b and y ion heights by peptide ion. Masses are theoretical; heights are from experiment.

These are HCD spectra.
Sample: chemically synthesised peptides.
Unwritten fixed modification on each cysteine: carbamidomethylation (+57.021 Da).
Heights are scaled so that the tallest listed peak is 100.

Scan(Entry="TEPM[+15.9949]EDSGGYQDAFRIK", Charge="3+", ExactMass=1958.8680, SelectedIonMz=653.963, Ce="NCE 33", peak_list=[
    (147.113, 48, "y1+"),
    (231.098, 42, "b2+"),
    (260.197, 14, "y2+"),
    (317.705, 13, "y5++"),
    (375.219, 8, "y6++"),
    (416.298, 16, "y3+"),
    (439.248, 14, "y7++"),
    (520.780, 7, "y8++"),
    (563.366, 35, "y4+"),
    (577.801, 11, "y10++"),
    (621.317, 31, "y11++"),
    (634.404, 63, "y5+"),
    (678.831, 19, "y12++"),
    (743.352, 27, "y13++"),
    (749.430, 100, "y6+"),
    (816.870, 19, "y14++"),
    (865.396, 38, "y15++"),
    (877.489, 40, "y7+"),
    (1040.552, 12, "y8+"),
    (1097.574, 9, "y9+"),
    (1154.595, 14, "y10+"),
    (1241.627, 21, "y11+"),
    (1356.654, 10, "y12+"),
    (1485.697, 15, "y13+")
])

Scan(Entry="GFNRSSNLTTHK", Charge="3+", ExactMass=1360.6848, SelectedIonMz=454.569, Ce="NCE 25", peak_list=[
    (147.113, 12, "y1+"),
    (205.097, 10, "b2+"),
    (243.637, 7, "y4++"),
    (281.640, 2, "b5++"),
    (284.172, 9, "y2+"),
    (300.179, 7, "y5++"),
    (325.156, 2, "b6++"),
    (357.201, 7, "y6++"),
    (382.178, 2, "b7++"),
    (385.219, 18, "y3+"),
    (438.720, 6, "b8++"),
    (444.233, 3, "y8++"),
    (486.267, 66, "y4+"),
    (522.283, 7, "y9++"),
    (562.273, 7, "b5+"),
    (579.305, 100, "y10++"),
    (599.351, 19, "y5+"),
    (608.297, 3, "b11++"),
    (649.305, 13, "b6+"),
    (652.839, 3, "y11++"),
    (713.394, 11, "y6+"),
    (763.348, 38, "b7+"),
    (876.432, 4, "b8+")
])

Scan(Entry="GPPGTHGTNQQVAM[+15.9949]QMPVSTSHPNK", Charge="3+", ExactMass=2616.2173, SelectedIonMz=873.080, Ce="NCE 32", peak_list=[
    (155.081, 9, "b2+"),
    (261.156, 4, "y2+"),
    (358.208, 24, "y3+"),
    (474.220, 4, "b10++"),
    (483.754, 11, "y9++"),
    (495.267, 4, "y4+"),
    (538.249, 10, "b11++"),
    (547.262, 5, "b6+"),
    (549.274, 3, "y10++"),
    (582.299, 7, "y5+"),
    (587.784, 8, "b12++"),
    (623.302, 6, "b13++"),
    (683.347, 5, "y6+"),
    (696.820, 5, "b14++"),
    (705.331, 11, "b8+"),
    (722.340, 3, "y13++"),
    (760.849, 7, "b15++"),
    (770.379, 17, "y7+"),
    (819.374, 2, "b9+"),
    (826.369, 4, "b16++"),
    (869.448, 7, "y8+"),
    (947.433, 7, "b10+"),
    (966.500, 100, "y9+"),
    (1018.470, 3, "b20++"),
    (1075.492, 13, "b11+"),
    (1097.541, 16, "y10+"),
    (1174.560, 17, "b12+"),
    (1225.599, 9, "y11+"),
    (1232.079, 4, "y23++"),
    (1245.597, 10, "b13+"),
    (1372.635, 4, "y12+"),
    (1392.632, 2, "b14+"),
    (1443.672, 6, "y13+")
])

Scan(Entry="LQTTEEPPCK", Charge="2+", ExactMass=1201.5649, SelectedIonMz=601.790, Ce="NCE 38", peak_list=[
    (147.113, 32, "y1+"),
    (242.150, 29, "b2+"),
    (307.143, 13, "y2+"),
    (404.196, 20, "y3+"),
    (501.249, 100, "y4+"),
    (630.292, 8, "y5+"),
    (759.334, 7, "y6+"),
    (860.382, 11, "y7+"),
    (961.430, 14, "y8+")
])